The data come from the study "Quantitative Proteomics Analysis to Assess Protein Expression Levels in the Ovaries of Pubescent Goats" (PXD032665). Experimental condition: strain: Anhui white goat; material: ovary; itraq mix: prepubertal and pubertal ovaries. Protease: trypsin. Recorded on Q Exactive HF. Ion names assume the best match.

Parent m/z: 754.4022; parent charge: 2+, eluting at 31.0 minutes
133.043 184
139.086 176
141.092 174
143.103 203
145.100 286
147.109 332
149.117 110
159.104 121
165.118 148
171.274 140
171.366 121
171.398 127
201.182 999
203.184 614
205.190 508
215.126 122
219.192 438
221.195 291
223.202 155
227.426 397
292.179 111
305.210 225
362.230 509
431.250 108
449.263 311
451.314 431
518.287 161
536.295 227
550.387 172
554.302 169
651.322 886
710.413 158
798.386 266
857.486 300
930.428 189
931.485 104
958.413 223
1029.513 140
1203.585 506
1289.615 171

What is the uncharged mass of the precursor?
With 1.00728 as the proton mass, (m/z − 1.00728) × 2 = 1506.790 Da.

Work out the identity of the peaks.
[(451.314, "y1"), (550.387, "y2"), (710.413, "y3"), (857.486, "y4"), (362.230, "b1"), (449.263, "b2"), (536.295, "b3"), (651.322, "b4"), (798.386, "b5"), (958.413, "b6"), (431.250, "b2-H2O"), (518.287, "b3-H2O"), (930.428, "a6"), (133.043, "immonium C(cam)"), (305.210, "tag ion")]

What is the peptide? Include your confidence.
(itraq8)-GSSN(deam)FC(cam)VK(itraq8)
Confidence: 0.99
Could also be: nothing close

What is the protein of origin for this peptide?
Adenosylhomocysteinase like 1 (AHCYL1, A0A452FSG9), residues 101 to 108 (not unique: other genes encoding it, 4).

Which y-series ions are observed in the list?
y1, y2, y3 and y4.